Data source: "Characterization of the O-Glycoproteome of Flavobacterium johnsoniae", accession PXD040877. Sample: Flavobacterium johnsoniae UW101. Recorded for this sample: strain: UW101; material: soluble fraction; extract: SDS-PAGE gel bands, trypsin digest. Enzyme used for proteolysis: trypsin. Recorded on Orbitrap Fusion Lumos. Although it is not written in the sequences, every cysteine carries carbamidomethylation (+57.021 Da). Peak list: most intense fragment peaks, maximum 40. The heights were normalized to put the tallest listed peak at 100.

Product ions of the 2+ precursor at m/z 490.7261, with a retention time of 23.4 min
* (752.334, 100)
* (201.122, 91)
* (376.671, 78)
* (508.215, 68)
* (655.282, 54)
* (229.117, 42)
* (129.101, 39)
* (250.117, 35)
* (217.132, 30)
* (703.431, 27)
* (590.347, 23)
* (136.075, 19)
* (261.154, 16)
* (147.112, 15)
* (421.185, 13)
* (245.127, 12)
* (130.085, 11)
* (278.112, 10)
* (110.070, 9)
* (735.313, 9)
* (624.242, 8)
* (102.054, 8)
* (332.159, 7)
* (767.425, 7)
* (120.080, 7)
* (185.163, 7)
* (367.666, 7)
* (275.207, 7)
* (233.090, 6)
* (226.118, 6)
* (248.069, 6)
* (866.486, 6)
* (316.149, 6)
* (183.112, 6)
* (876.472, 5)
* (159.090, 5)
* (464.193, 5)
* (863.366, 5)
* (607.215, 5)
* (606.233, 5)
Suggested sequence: VEPFSCNK
Estimated confidence: firm
Modified residues: only the fixed ones | Calculated mass: 979.4433 Da | Precursor error: -5.8 ppm | Residues the ladder does not order: V1-E2
Assigned peaks:
ion	m/z
E immonium	102.05
F immonium	120.08
y1-H2O	129.10
y1-NH3	130.09
y1	147.11
a2	201.12
PF-CO internal	217.13
b2	229.12
PF internal	245.13
SC internal	248.07
y2	261.15
PFS internal	332.16
y6-H2O 2+	367.67
y6 2+	376.67
y3	421.19
y4	508.22
PFSCN internal	606.23
y5	655.28
y6-NH3	735.31
y6	752.33
y7-H2O	863.37